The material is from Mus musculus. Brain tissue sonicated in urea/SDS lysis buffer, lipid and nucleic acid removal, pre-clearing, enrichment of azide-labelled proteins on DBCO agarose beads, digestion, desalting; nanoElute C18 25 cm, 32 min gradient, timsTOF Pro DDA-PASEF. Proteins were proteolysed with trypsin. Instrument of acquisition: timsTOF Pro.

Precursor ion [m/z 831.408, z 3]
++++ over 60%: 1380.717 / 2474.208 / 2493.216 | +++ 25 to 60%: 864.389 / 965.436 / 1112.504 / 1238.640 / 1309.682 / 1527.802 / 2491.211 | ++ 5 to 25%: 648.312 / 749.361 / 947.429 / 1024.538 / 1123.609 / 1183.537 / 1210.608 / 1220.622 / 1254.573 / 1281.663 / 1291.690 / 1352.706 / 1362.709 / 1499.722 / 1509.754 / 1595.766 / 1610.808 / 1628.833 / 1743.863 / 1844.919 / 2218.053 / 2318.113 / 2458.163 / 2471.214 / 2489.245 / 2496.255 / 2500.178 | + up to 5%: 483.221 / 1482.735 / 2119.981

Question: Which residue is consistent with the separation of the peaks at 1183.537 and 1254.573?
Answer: The separation is 71.036, consistent with alanine (A) at residue mass 71.037.

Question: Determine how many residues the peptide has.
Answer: Residue count: 23.

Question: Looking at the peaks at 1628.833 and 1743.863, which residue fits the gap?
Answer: The distance between the peaks is 115.030, which fits the residue mass of aspartate (D), 115.027.

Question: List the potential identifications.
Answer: VGTGPVRLEDVDAAFTDTDC[+57.0215]VVR (near certain)

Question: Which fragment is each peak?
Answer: 483.221: y8 2+ | 648.312: y5 | 749.361: y6 | 864.389: y7 | 947.429: y8-H2O | 965.436: y8 | 1024.538: b10 | 1112.504: y9 | 1123.609: b11 | 1183.537: y10 | 1220.622: b12-H2O | 1238.640: b12 | 1254.573: y11 | 1309.682: b13 | 1362.709: b14-H2O | 1380.717: b14 | 1509.754: b15-H2O | 1527.802: b15 | 1610.808: b16-H2O | 1628.833: b16 | 1743.863: b17 | 1844.919: b18 | 2119.981: b20 | 2218.053: y20-NH3 | 2318.113: b22

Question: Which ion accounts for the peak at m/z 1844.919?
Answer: At m/z 1844.919 the ion is b18, which denotes the first 18 residues (VGTGPVRLEDVDAAFTDT), charge 1+.

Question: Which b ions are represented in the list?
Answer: b10, b11, b12, b13, b14, b15, b16, b17, b18, b20 and b22.

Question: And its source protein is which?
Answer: Ubiquitin carboxyl-terminal hydrolase 19 (Usp19, Q3UJD6), residues 71 to 93.

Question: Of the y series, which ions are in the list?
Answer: y5, y6, y7, y8, y9, y10 and y11.